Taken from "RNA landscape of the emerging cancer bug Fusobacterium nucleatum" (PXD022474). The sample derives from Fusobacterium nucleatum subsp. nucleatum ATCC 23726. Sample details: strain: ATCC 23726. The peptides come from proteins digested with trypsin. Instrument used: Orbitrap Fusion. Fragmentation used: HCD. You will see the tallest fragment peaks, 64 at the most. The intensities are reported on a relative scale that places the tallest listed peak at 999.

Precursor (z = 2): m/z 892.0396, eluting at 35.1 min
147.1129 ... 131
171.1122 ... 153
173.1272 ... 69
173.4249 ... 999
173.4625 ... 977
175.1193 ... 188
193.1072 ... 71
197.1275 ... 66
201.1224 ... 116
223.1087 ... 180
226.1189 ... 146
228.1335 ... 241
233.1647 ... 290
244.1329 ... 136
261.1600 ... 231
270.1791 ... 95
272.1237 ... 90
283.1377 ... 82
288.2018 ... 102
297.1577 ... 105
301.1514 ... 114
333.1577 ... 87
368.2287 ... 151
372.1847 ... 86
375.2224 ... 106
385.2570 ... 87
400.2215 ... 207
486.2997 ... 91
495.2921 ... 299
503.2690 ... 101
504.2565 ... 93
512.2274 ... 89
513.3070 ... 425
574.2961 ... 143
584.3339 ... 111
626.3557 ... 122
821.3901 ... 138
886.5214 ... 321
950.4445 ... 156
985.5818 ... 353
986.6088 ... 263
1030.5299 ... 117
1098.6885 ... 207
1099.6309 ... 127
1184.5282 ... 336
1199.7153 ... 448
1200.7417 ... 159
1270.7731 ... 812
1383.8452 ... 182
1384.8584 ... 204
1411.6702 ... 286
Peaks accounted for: y1 +R 175.1193; y2 +L 288.2018; y3 +P 385.2570; y4 +T 486.2997; y8 886.5214; y10 +LV 1098.6885; y11 +T 1199.7153; y12 +A 1270.7731; y13 +I 1383.8452; b3 +VGD 272.1237; b4 +K 400.2215; b5 +I 513.3070; b6 +A 584.3339; y3-17 368.2287; b5-18 495.2921; a3 244.1329; int GDK 301.1514; y13 isotope 1384.8584
Call: VGDKIATLVSLSLTPLR
How sure: 99%
Modifications: none
Elemental formula: C80H143N21O24
Mass error: +1.8 ppm
Matched intensity: 38%
Protein's organism: Fusobacterium nucleatum
Observed mass: 1782.065 Da